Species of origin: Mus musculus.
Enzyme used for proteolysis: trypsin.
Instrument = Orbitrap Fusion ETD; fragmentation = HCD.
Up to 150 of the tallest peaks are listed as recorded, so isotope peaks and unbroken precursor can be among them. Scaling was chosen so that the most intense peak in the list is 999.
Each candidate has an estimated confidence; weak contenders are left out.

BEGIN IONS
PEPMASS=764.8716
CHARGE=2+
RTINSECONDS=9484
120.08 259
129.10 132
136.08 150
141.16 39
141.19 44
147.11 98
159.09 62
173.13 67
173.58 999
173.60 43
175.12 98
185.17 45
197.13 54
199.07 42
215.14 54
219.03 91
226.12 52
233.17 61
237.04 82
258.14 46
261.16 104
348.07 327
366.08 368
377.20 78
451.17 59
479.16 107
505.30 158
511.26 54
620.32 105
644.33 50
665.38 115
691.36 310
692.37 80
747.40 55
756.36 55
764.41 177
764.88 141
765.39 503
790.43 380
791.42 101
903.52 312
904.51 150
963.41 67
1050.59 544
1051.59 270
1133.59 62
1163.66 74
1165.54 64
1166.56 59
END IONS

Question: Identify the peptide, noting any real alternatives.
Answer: C[+45.9877]SEIFLVADKTEK (firm, 99%)

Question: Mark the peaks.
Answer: y1 at 147.11; y3 at 377.20; y4 at 505.30; y5 at 620.32; y6 at 691.36; y7 at 790.43; y8 at 903.52; y9 at 1050.59; y10 at 1163.66; b2 at 237.04; b3 at 366.08; b4 at 479.16; y1-H2O at 129.10; y2-H2O at 258.14; b2-H2O at 219.03; b3-H2O at 348.07; a4 at 451.17; parent-NH3++ at 756.36; parent++ at 764.88; internal IF-CO at 233.17; internal IF at 261.16; F immonium at 120.08; y6 isotope at 692.37; y8 isotope at 904.51; y9 isotope at 1051.59

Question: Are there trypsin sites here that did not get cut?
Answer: 1, located after K10.

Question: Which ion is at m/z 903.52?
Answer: That peak, m/z 903.52, is y8: the last 8 residues (LVADKTEK), charge 1+.

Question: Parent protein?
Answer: Major urinary protein 20 (Mup20, Q5FW60), residues 83 to 95; the same sequence is also encoded elsewhere (other genes: 2).

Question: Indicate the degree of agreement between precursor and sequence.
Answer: The theoretical value, m/z 764.8729, yields a relative error of -1.7 ppm.